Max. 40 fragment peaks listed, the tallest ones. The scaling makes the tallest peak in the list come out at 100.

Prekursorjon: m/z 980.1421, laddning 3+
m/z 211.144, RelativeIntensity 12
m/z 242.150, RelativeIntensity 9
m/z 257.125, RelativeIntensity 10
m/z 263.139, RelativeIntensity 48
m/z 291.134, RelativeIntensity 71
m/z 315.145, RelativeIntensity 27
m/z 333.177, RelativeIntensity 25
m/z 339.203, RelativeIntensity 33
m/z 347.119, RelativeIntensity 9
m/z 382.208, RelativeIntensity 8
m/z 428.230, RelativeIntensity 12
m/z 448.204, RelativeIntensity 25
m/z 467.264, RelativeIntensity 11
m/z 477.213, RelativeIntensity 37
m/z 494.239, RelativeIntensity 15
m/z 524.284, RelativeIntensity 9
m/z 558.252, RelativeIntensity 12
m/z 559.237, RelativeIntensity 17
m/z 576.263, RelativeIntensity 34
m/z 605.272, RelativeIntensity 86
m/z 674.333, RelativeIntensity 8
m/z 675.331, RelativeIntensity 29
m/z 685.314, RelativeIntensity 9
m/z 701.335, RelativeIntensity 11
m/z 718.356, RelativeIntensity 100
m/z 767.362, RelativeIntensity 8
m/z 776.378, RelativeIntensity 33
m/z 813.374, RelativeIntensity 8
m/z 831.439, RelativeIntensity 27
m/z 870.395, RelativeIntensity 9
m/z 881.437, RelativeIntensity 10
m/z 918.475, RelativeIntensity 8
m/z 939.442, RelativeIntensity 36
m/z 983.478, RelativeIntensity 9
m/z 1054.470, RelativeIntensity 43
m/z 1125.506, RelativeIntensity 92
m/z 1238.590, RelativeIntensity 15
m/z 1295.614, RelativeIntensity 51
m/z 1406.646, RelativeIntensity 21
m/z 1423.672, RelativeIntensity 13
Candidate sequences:
1. [Delta:H(2)C(2)]-TYWQLLSGSDPLQQGIADYTVQDGEK [probable, 90%]
Mass error: +0.4 ppm | Bonds covered: 18 of 25 | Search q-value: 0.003 | From protein: Transcobalamin 1 (TCN1, A0A0B4UD87) | Location: 384-409 | Observed mass: 2937.404 Da
Identified fragments:
333.177	y3
448.204	y4
576.263	y5
675.331	y6
776.378	y7
939.442	y8
1054.470	y9
1125.506	y10
1238.590	y11
1295.614	y12
1423.672	y13
881.437	y16²⁺
291.134	b2
477.213	b3
605.272	b4
718.356	b5
831.439	b6
918.475	b7
558.252	y5-H2O
559.237	y5-NH3
1406.646	y13-NH3
767.362	y14-H2O²⁺
701.335	b5-NH3
263.139	a2
211.144	int. PL
242.150	int. QL
257.125	int. QQ
315.145	int. WQ
339.203	int. PLQ
347.119	int. SGSD
428.230	int. WQL
467.264	int. PLQQ
524.284	int. PLQQG

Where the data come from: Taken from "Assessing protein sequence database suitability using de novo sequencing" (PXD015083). The sample: organism: Leucoraja erinacea (little skate); material: ampullae of Lorenzini hydrogel; extract: tryptic digest, MCX solid phase extraction. The enzyme used for digestion was trypsin. Precursors were fragmented using HCD.